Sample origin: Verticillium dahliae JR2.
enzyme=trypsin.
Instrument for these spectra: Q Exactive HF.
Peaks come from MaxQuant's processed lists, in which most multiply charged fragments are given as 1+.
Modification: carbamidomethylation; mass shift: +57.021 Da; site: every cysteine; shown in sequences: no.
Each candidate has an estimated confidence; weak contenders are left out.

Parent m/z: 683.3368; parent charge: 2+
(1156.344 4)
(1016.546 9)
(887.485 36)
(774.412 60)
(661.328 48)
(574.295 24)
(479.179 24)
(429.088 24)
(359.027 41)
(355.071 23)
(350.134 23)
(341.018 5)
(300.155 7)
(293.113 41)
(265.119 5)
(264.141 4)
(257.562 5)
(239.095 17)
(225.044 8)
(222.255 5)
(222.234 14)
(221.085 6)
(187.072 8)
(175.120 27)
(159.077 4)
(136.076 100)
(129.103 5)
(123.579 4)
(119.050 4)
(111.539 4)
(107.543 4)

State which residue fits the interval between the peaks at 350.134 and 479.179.
Taking the difference yields 129.045, in agreement with glutamate (E), residue mass 129.043.

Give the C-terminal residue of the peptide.
R, arginine.

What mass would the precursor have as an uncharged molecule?
1364.659 Da, found by subtracting 1.00728 from the m/z and multiplying the difference by 2.

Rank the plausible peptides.
1. DAYEIISGNLDR [very strong, 99%]

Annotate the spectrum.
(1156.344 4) none
(1016.546 9) y9
(887.485 36) y8
(774.412 60) y7
(661.328 48) y6
(574.295 24) y5
(479.179 24) b4
(429.088 24) none
(359.027 41) none
(355.071 23) none
(350.134 23) b3
(341.018 5) none
(300.155 7) none
(293.113 41) int(YE)
(265.119 5) int(YE-CO)
(264.141 4) none
(257.562 5) none
(239.095 17) none
(225.044 8) none
(222.255 5) none
(222.234 14) none
(221.085 6) none
(187.072 8) b2
(175.120 27) y1
(159.077 4) a2
(136.076 100) Imm-Y
(129.103 5) none
(123.579 4) none
(119.050 4) none
(111.539 4) none
(107.543 4) none

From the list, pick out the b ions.
b2, b3 and b4.

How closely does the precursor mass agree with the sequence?
The calculated value is m/z 683.3359, and the resulting error is +1.3 ppm.

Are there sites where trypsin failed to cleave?
There are none.